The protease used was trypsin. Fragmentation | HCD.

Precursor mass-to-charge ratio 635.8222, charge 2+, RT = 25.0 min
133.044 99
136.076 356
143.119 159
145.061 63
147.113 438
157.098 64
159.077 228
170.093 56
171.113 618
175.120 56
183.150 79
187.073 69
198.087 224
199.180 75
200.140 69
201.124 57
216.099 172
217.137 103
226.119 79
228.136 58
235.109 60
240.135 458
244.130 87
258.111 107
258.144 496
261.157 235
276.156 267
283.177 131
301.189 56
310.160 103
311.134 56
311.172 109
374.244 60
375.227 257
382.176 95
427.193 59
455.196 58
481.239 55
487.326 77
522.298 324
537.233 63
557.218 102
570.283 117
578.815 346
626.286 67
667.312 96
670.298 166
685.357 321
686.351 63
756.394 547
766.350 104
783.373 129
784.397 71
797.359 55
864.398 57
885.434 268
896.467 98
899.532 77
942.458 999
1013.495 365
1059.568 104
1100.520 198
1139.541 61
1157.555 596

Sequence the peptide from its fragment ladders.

At charge 2+, a precursor m/z of 635.8222 gives a neutral mass of 1269.630 Da.

y series, C-terminal end first, starting from the mass of water plus a proton (19.018):
y1 147.113: +128.095 = K
y2 276.156: +129.043 = E
y3 375.227: +99.071 = V
y4 522.298: +147.071 = F
y5 685.357: +163.059 = Y
y6 756.394: +71.037 = A
y7 885.434: +129.040 = E
y8 942.458: +57.024 = G
y9 1013.495: +71.037 = A
y10 1100.520: +87.025 = S
y11 1157.555: +57.035 = G
Spacing between the final y ion and MH+: 113.08 = L/I

b series, read from the N-terminus, beginning at a proton (1.007):
b2 171.113: +170.106 = possibly A + V, or G + L/I
b3 258.144: +87.031 = S

The sequence assigned to this spectrum is LGSAGEAYFVEK, and its computed mass is 1269.624 Da. Note that the steps do not separate L from I.

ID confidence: 0.99
Assignments: 942.46 y8, 171.11 b2, 1157.56 y11, 756.39 y6, 258.14 b3, 240.14 b3-H2O, 147.11 y1, 1013.50 y9, 136.08 immonium Y, 522.30 y4, 685.36 y5, 885.43 y7, 276.16 y2, 375.23 y3, 159.08 internal SA, 198.09 internal GSA-H2O, 1100.52 y10, 216.10 internal GSA, 143.12 a2, 311.17 b4-H2O, 258.11 internal AGE, 382.18 internal AYF, 187.07 internal GE, 145.06 internal GS, 1139.54 y11-H2O, 235.11 internal AY